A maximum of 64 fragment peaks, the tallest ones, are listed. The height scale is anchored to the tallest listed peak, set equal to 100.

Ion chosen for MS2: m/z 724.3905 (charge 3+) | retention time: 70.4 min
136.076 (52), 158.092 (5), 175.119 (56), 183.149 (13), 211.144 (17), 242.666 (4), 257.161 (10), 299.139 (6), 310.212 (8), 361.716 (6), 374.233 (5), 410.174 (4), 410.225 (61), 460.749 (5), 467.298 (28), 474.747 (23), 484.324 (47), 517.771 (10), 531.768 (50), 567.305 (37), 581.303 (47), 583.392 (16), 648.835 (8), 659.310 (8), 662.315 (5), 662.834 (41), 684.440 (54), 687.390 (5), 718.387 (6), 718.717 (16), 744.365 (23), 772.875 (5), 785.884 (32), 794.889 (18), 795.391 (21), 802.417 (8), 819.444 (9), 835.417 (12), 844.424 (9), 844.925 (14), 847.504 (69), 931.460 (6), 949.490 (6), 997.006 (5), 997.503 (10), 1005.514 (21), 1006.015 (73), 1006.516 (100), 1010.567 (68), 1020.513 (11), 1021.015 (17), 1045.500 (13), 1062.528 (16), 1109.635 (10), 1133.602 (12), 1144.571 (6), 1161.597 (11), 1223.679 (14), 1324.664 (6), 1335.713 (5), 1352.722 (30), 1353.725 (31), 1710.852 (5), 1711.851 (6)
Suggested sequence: [TMTpro]-RGWDENVYYTVPLVR [0.99]
Calculated mass: 2170.1496 Da; Precursor error: +0.0 ppm; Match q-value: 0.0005; Protein's organism: Mus musculus; Measured neutral mass: 2170.150 Da; Order not shown by the fragments: G2-D4, P12-L13
Fragment assignments: 175.119 -> y1; 484.324 -> y4; 242.666 -> y4++; 583.392 -> y5; 684.440 -> y6; 847.504 -> y7; 1010.567 -> y8; 1109.635 -> y9; 1223.679 -> y10; 1352.722 -> y11; 1710.852 -> y14; 819.444 -> b4; 410.225 -> b4++; 474.747 -> b5++; 1062.528 -> b6; 531.768 -> b6++; 1161.597 -> b7; 581.303 -> b7++; 1324.664 -> b8; 662.834 -> b8++; 744.365 -> b9++; 794.889 -> b10++; 844.424 -> b11++; 949.490 -> b13++; 158.092 -> y1-NH3; 257.161 -> y2-NH3; 467.298 -> y4-NH3; 687.390 -> b3-NH3; 802.417 -> b4-NH3; 931.460 -> b5-NH3; 1045.500 -> b6-NH3; 1144.571 -> b7-NH3; 785.884 -> b10-H2O++; 835.417 -> b11-H2O++; 1133.602 -> a7; 718.387 -> precursor-H2O+++; 718.717 -> precursor-NH3+++; 183.149 -> internal PL-CO; 211.144 -> internal PL; 310.212 -> internal VPL; 136.076 -> Imm-Y; 795.391 -> b10++ iso1; 844.925 -> b11++ iso1; 1353.725 -> y11 iso1; 1711.851 -> y14 iso1

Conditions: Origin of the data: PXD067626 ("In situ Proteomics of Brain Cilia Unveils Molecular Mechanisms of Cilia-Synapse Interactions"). The sample comes from Mus musculus. Experimental condition: extract: streptavidin-enriched biotinylated proteins; fraction: fraction 8. Digest: trypsin. How were the ions fragmented? By HCD.